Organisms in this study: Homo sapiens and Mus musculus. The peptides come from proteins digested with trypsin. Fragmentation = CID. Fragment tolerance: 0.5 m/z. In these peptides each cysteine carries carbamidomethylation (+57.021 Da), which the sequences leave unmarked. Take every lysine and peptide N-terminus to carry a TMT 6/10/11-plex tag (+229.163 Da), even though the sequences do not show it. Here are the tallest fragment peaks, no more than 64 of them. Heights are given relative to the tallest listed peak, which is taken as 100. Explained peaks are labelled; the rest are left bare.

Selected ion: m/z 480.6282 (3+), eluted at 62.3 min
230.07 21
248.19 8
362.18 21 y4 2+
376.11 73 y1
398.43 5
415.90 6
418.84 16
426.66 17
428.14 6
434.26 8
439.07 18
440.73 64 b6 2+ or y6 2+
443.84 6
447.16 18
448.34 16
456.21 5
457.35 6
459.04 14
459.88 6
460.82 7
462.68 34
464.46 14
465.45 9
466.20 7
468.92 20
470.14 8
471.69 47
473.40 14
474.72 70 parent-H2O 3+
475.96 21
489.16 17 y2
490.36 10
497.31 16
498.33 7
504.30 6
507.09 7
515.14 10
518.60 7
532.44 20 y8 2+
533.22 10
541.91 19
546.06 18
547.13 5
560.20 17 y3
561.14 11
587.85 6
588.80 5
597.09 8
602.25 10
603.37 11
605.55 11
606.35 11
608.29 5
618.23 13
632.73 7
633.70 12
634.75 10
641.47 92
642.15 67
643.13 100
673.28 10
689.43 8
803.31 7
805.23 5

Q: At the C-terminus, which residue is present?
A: Lysine (K).

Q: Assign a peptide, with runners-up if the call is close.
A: {"M[Oxidation]LAVGYAIK": "strong"}

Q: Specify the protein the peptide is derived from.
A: Kelch repeat and BTB (POZ) domain containing 6 (Kbtbd6, E9PYD7, Mus musculus), residues 1 to 9.

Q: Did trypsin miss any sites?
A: No missed sites.

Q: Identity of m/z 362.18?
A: The peak at m/z 362.18 is the ion y4 2+, which here means the last 4 residues (YAIK), charge 2+.